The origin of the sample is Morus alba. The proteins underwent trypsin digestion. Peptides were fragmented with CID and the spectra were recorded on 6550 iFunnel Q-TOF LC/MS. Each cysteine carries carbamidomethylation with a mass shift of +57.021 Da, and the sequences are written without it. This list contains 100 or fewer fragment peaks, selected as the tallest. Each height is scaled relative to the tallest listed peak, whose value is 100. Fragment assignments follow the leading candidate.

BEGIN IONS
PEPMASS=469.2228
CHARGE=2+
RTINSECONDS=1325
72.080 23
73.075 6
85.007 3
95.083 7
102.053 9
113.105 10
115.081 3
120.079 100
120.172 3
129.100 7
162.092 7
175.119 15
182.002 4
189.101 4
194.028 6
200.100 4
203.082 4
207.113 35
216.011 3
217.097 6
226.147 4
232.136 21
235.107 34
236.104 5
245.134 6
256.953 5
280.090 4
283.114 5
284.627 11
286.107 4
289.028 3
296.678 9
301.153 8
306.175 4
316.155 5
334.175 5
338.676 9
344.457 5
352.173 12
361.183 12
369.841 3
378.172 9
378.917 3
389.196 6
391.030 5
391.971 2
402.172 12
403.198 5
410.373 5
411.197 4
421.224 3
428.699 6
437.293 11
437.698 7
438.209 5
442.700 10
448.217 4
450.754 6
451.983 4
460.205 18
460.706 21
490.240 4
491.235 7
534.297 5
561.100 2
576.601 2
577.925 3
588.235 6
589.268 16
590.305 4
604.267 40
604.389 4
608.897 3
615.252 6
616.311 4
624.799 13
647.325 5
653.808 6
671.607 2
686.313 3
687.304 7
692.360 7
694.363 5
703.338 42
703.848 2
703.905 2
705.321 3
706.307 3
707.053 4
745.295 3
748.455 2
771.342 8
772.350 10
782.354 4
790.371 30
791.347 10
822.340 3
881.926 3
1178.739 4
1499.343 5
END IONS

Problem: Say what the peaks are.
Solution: 175.119 -> y1 | 232.136 -> y2 | 361.183 -> y3 | 604.267 -> y5 | 703.338 -> y6 | 352.173 -> y6^2 | 790.371 -> y7 | 235.107 -> b2 | 334.175 -> b3 | 448.217 -> b4 | 706.307 -> b6 | 686.313 -> y6-17 | 772.350 -> y7-18 | 217.097 -> b2-18 | 207.113 -> a2 | 460.706 -> p-17^2 | 301.153 -> int(SVN) | 72.080 -> imm V | 120.079 -> imm F

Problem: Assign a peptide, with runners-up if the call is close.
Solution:
1. FSVNEEGR 0.99

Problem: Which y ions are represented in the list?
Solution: y1, y2, y3, y5, y6 and y7.

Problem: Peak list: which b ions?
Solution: b2, b3, b4 and b6.

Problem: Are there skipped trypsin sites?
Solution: Zero.

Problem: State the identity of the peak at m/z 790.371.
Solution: That's y7 at m/z 790.371, in other words the last 7 residues (SVNEEGR), charge 1+.